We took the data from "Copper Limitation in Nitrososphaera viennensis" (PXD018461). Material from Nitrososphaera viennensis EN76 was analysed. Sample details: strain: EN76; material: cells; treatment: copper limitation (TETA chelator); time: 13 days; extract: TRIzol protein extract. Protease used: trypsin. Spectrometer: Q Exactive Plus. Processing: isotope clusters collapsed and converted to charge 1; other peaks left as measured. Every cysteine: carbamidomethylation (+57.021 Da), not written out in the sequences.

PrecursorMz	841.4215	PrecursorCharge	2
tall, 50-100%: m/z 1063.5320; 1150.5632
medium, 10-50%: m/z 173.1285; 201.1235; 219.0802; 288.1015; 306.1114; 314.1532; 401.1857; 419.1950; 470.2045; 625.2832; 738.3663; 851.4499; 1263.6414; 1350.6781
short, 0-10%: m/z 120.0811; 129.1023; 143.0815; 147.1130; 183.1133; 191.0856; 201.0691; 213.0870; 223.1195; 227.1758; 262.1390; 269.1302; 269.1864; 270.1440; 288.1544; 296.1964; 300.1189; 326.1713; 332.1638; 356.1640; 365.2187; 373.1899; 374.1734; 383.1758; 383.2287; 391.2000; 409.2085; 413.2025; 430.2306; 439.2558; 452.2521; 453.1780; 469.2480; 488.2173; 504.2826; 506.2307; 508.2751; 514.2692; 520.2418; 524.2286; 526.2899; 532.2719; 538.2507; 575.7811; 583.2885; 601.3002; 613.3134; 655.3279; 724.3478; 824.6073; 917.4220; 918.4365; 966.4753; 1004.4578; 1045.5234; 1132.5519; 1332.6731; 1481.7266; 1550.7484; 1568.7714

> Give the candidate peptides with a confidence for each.
1) ISMSLSPDLLSEFDK (0.99)

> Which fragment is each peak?
immonium F = 120.0811, y1-H2O = 129.1023, y1 = 147.1130, a2 = 173.1285, b2-H2O = 183.1133, int SM-CO = 191.0856, int SM-H2O = 201.0691, b2 = 201.1235, int PD = 213.0870, int SM = 219.0802, int LL = 227.1758, y2 = 262.1390, int SLS-H2O = 270.1440, int SMS-H2O = 288.1015, int SLS = 288.1544, int SPD = 300.1189, int SMS = 306.1114, b3-H2O = 314.1532, int PDL = 326.1713, b3 = 332.1638, y3-H2O = 391.2000, b4-H2O = 401.1857, y3 = 409.2085, int LSPD = 413.2025, b4 = 419.1950, int PDLL = 439.2558, b5-H2O = 514.2692, y4-H2O = 520.2418, int PDLLS = 526.2899, y4 = 538.2507, y10(2+) = 575.7811, b6-H2O = 601.3002, y5 = 625.2832, int PDLLSE = 655.3279, y6 = 738.3663, y7 = 851.4499, y8 = 966.4753, y9-H2O = 1045.5234, y9 = 1063.5320, y10-H2O = 1132.5519, y10 = 1150.5632, y11 = 1263.6414, y12-H2O = 1332.6731, y12 = 1350.6781, y13 = 1481.7266, y14-H2O = 1550.7484

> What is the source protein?
Putative nickel-responsive regulator (NVIE_014970, A0A060HQC0), residues 18 to 32.

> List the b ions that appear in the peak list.
b2, b3 and b4.

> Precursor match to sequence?
+0.2 ppm, based on a calculated m/z of 841.4213.